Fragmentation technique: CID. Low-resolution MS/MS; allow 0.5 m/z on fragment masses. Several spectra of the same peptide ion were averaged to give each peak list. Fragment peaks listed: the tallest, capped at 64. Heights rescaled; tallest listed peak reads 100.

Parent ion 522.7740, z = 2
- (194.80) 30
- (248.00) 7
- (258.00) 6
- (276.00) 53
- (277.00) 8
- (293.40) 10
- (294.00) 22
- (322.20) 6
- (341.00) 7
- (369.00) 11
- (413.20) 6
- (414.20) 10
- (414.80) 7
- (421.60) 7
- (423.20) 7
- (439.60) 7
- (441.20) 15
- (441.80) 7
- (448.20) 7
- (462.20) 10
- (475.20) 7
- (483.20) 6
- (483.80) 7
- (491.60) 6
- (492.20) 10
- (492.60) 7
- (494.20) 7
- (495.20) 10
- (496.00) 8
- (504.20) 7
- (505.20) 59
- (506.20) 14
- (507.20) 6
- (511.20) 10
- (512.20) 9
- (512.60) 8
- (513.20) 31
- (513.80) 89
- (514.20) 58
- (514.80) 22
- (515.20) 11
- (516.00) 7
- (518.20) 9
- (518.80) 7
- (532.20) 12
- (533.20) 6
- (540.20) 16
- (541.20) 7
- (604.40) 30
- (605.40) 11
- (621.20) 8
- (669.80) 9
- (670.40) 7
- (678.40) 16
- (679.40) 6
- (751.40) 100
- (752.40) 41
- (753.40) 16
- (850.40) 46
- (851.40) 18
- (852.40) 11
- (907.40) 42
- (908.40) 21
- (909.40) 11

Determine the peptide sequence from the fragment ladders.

At charge 2+, a precursor m/z of 522.7740 gives a neutral mass of 1043.533 Da.

From the C-terminus, the y series, with water plus one proton (19.018) as its origin:
y 448.20: +429.18 = a gap, not read here
y 505.20: +57.00 = G
y 604.40: +99.20 = V
y 751.40: +147.00 = F
y 850.40: +99.00 = V
y 907.40: +57.00 = G
Delta mass, final y ion to intact peptide (MH+): 137.14 = H

The b series is read from the N-terminus and starts from a proton (1.007):
b 294.00: +292.99 = a gap that may be H + R (this step gives no order)
b 441.20: +147.20 = F
b 540.20: +99.00 = V

From these steps alone: HGVFVG[429.18].

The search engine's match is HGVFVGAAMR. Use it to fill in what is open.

AAMR accounts for the 429.18 gap (calc. 429.216).
Total: 1043.533 Da calculated, 1043.533 Da from the precursor.

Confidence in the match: 99%
Ions assigned: 448.20 y4; 505.20 y5; 604.40 y6; 751.40 y7; 850.40 y8; 907.40 y9; 294.00 b3; 441.20 b4; 540.20 b5; 276.00 b3-18; 423.20 b4-18; 413.20 a4; 513.80 prec-18^2; 506.20 y5 iso1; 541.20 b5 iso1; 605.40 y6 iso1; 752.40 y7 iso1; 851.40 y8 iso1; 908.40 y9 iso1